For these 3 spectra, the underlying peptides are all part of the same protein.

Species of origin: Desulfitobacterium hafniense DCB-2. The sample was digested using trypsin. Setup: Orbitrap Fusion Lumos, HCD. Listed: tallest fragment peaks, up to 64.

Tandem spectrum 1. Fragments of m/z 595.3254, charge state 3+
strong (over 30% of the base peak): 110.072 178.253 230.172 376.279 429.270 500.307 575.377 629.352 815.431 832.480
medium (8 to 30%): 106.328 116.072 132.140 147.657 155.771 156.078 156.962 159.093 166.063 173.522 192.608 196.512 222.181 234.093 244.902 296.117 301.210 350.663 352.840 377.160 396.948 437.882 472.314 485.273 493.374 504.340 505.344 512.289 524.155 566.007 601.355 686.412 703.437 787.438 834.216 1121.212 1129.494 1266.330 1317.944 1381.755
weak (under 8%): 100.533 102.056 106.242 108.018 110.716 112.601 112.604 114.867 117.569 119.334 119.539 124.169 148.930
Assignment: (tmt)-AQAEWHEQAQK(tmt) (high, 99%)
Annotation:
m/z 376.279: y1
m/z 504.340: y2
m/z 575.377: y3
m/z 703.437: y4
m/z 832.480: y5
m/z 485.273: y6^2
m/z 301.210: b1
m/z 429.270: b2
m/z 500.307: b3
m/z 629.352: b4
m/z 815.431: b5
m/z 686.412: y4-NH3
m/z 472.314: a3
m/z 601.355: a4
m/z 787.438: a5
m/z 102.056: immonium E
m/z 110.072: immonium H
m/z 159.093: immonium W
m/z 230.172: tag ion

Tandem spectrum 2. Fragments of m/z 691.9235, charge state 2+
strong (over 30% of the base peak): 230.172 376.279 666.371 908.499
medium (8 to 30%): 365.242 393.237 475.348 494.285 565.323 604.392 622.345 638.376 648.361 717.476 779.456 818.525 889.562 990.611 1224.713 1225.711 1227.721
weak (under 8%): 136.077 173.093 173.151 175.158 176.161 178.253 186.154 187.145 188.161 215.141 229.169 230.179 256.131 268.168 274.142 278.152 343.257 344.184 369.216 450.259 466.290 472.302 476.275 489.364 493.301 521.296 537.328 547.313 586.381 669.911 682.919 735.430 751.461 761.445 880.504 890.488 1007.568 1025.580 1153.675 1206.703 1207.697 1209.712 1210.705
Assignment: (tmt)-YTATIEVK(tmt) (high, 99%)
Annotation:
m/z 376.279: y1
m/z 475.348: y2
m/z 604.392: y3
m/z 717.476: y4
m/z 818.525: y5
m/z 889.562: y6
m/z 990.611: y7
m/z 393.237: b1
m/z 494.285: b2
m/z 565.323: b3
m/z 666.371: b4
m/z 779.456: b5
m/z 908.499: b6
m/z 1007.568: b7
m/z 586.381: y3-H2O
m/z 476.275: b2-H2O
m/z 547.313: b3-H2O
m/z 648.361: b4-H2O
m/z 761.445: b5-H2O
m/z 890.488: b6-H2O
m/z 365.242: a1
m/z 466.290: a2
m/z 537.328: a3
m/z 638.376: a4
m/z 751.461: a5
m/z 880.504: a6
m/z 682.919: precursor-H2O^2
m/z 173.093: TA internal
m/z 187.145: TI-CO internal
m/z 215.141: TI internal
m/z 256.131: TAT-H2O internal
m/z 274.142: TAT internal
m/z 344.184: TIE internal
m/z 136.077: immonium Y
m/z 230.172: tag ion

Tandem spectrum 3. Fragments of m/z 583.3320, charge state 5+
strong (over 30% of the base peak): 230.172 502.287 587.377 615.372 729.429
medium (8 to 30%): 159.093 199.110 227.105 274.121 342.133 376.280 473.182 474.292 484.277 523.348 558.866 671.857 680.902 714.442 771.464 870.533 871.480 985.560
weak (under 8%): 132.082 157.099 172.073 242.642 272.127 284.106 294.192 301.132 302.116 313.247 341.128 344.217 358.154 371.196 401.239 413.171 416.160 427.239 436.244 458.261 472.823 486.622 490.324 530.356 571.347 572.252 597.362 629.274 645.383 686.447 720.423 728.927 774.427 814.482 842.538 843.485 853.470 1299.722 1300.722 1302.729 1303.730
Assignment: (tmt)-NGTIVGVDWNGIPEDATK(tmt)PNK(tmt) (high, 99%)
Annotation:
m/z 376.280: y1
m/z 490.324: y2
m/z 587.377: y3
m/z 294.192: y3^2
m/z 472.823: y4^2
m/z 523.348: y5^2
m/z 558.866: y6^2
m/z 680.902: y8^2
m/z 729.429: y9^2
m/z 486.622: y9^3
m/z 814.482: y11^2
m/z 344.217: b1
m/z 401.239: b2
m/z 502.287: b3
m/z 615.372: b4
m/z 714.442: b5
m/z 771.464: b6
m/z 870.533: b7
m/z 985.560: b8
m/z 720.423: y9-H2O^2
m/z 484.277: b3-H2O
m/z 597.362: b4-H2O
m/z 474.292: a3
m/z 686.447: a5
m/z 842.538: a7
m/z 157.099: VG internal
m/z 172.073: NG internal
m/z 199.110: PE-CO internal
m/z 227.105: PE internal
m/z 272.127: GVD internal
m/z 274.121: DW-CO internal
m/z 301.132: WN internal
m/z 302.116: DW internal
m/z 342.133: PED internal
m/z 358.154: WNG internal
m/z 371.196: VGVD internal
m/z 413.171: PEDA internal
m/z 416.160: DWN internal
m/z 473.182: DWNG internal
m/z 530.356: ATK(tmt) internal
m/z 645.383: DATK(tmt) internal
m/z 871.480: PEDATK(tmt) internal
m/z 159.093: immonium W
m/z 230.172: tag ion

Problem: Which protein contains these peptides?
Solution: Major membrane immunogen, membrane-anchored lipoprotein (Dhaf_1503, B8FP30).

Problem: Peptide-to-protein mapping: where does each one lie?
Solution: YTATIEVK (61-68), AQAEWHEQAQK (105-115), NGTIVGVDWNGIPEDATKPNK (322-342).

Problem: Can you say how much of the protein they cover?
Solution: Coverage = 40/415 residues = 10%.